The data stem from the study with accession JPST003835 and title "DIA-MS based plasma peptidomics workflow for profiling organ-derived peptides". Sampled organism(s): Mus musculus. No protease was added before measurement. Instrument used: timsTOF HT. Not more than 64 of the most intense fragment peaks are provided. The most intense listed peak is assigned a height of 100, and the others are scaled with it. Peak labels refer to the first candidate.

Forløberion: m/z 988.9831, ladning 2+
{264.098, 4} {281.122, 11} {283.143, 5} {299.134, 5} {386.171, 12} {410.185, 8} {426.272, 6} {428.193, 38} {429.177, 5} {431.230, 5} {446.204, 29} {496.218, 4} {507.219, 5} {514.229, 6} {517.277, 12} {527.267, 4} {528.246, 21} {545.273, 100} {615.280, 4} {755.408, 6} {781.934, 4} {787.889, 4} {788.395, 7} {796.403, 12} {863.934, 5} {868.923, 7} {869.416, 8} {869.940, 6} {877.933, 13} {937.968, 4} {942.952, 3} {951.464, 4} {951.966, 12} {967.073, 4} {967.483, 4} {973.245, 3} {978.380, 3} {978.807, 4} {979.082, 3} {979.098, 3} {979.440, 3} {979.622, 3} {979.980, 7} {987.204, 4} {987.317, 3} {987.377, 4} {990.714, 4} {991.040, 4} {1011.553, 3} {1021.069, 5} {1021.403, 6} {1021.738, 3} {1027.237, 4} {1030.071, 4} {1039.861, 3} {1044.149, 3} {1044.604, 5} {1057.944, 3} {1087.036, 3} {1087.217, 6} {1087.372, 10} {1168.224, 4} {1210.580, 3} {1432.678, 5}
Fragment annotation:
| m/z | ion |
|---|---|
| 386.171 | y3 +YFG |
| 514.229 | y4 +Q |
| 615.280 | y5 +T |
| 1432.678 | y12 |
| 299.134 | b3 +NPS |
| 446.204 | b4 +F |
| 545.273 | b5 +V |
| 755.408 | b7 +PL |
| 796.403 | b14²⁺ |
| 877.933 | b15²⁺ +Y |
| 951.464 | b16²⁺ +F |
| 496.218 | y4-H2O |
| 281.122 | b3-H2O |
| 428.193 | b4-H2O |
| 429.177 | b4-NH3 |
| 527.267 | b5-H2O |
| 528.246 | b5-NH3 |
| 787.889 | b14-NH3²⁺ |
| 868.923 | b15-H2O²⁺ |
| 869.416 | b15-NH3²⁺ |
| 942.952 | b16-NH3²⁺ |
| 517.277 | a5 |
| 979.980 | precursor-H2O²⁺ |
| 426.272 | internal PLSK |
| 431.230 | internal PSFV |
| 507.219 | internal NTQY |
| 788.395 | b14-NH3²⁺ M+1 |
Peptide: NPSFVPLSKFMNTQYFG (near certain)
Calculated mass: 1975.9502 Da; Cleavages seen: 9 of 16; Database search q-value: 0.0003; Protein's organism: Mus musculus; Neutral mass: 1975.952 Da